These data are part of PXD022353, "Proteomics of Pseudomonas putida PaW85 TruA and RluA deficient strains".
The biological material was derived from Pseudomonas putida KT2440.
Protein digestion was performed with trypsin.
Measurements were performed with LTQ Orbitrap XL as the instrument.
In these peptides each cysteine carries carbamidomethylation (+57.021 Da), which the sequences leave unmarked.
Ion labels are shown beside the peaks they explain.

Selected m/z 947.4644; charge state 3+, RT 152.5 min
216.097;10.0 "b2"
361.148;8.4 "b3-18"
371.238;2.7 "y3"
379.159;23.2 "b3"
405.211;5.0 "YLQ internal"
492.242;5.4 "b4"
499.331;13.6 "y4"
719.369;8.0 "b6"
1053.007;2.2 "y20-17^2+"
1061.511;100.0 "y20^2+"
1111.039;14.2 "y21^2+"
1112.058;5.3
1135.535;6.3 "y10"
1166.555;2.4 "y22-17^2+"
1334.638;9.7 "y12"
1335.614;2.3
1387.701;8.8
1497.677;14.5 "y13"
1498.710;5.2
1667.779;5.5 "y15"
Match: NTYLQVPASAQGLYAQGYDDADKPVR (90%)
Modifications: none | Cleavages seen: 11 of 25 | Order not fixed by the main ion series: N1-T2, P7-Q11, G12-L13, A15-Q16, G17-D22, P24-R26